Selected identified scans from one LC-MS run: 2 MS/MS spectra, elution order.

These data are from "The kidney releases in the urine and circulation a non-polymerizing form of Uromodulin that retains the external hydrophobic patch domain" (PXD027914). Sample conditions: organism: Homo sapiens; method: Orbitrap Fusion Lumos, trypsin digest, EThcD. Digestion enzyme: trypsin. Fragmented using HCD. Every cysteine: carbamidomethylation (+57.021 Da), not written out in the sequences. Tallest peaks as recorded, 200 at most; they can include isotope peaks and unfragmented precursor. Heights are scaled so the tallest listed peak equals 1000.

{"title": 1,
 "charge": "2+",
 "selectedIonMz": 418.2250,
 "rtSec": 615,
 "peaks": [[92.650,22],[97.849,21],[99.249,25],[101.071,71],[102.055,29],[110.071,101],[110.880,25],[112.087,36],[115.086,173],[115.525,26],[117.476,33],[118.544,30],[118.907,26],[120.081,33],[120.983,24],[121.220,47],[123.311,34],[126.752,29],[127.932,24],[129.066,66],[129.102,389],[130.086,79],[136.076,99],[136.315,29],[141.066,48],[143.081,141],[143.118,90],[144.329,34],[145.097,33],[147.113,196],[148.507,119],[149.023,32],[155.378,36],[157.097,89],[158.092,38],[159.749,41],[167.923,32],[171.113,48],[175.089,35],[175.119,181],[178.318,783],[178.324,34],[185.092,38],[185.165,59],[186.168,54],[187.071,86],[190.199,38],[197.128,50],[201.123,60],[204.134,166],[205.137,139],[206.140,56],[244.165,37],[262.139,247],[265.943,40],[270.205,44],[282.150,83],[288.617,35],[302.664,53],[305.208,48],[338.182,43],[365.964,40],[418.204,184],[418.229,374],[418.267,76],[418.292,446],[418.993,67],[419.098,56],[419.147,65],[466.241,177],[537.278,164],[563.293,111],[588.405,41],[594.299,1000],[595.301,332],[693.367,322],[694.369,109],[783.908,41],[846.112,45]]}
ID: AAVGAQYR [0.98]
PTMs: none; Calculated monoisotopic mass: 834.4348 Da; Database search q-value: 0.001; Stretches of unproven order: none
Identified fragments: y1 +R at 175.12 | y2 +Y at 338.18 | y3 +Q at 466.24 | y4 +A at 537.28 | y5 +G at 594.30 | y6 +V at 693.37 | b2 +AA at 143.08 | y1-NH3 at 158.09 | a2 at 115.09 | immonium Q at 101.07 | immonium R-NH3 at 112.09 | immonium Y at 136.08 | y5 isotope at 595.30 | y6 isotope at 694.37

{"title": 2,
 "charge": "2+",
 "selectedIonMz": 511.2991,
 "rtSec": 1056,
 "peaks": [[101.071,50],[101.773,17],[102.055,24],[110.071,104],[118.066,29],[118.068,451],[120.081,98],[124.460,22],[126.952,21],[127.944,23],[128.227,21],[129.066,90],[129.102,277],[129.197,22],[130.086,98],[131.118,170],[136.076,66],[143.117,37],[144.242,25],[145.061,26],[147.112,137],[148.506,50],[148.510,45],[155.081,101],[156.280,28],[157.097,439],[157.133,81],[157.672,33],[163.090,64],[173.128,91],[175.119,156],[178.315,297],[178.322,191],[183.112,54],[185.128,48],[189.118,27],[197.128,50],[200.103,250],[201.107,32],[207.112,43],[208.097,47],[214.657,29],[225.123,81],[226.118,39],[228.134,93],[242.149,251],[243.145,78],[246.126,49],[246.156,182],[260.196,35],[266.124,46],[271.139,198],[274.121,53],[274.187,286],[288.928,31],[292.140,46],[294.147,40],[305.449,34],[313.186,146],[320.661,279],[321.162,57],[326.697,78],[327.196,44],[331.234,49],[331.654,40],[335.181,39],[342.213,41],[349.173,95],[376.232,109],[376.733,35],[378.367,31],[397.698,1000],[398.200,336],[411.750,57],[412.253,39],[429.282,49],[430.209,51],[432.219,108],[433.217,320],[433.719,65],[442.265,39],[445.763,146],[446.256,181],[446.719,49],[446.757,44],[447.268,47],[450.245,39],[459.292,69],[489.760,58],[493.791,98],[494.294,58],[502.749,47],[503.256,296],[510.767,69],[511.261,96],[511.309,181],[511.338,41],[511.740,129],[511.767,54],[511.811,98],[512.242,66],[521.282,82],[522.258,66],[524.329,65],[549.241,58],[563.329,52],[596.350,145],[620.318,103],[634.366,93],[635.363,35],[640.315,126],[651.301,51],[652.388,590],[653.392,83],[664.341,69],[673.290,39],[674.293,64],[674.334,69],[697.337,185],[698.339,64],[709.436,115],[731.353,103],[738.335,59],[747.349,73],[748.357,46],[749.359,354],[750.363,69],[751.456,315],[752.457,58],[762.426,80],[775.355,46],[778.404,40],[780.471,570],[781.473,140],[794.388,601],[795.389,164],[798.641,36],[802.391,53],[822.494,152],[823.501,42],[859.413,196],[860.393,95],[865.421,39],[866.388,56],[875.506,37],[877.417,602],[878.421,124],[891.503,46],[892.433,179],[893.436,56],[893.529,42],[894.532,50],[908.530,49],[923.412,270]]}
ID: GAAAVGAHLVR [0.95]
PTMs: none; Calculated monoisotopic mass: 1020.5829 Da; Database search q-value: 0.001; Stretches of unproven order: G1-A2, G6-A7, H8-L9
Identified fragments: y1 +R at 175.12 | y2 +V at 274.19 | y4 +HL at 524.33 | y6 +GA at 652.39 | y6++ at 326.70 | y7 +V at 751.46 | y7++ at 376.23 | y8 +A at 822.49 | y8++ at 411.75 | y9 +A at 893.53 | y9++ at 447.27 | b2 +GA at 129.07 | b3 +A at 200.10 | b4 +A at 271.14 | a2 at 101.07 | a4 at 243.15 | immonium H at 110.07 | b3 isotope at 201.11 | y6++ isotope at 327.20 | y7++ isotope at 376.73 | y8++ isotope at 412.25 | y6 isotope at 653.39 | y7 isotope at 752.46 | y8 isotope at 823.50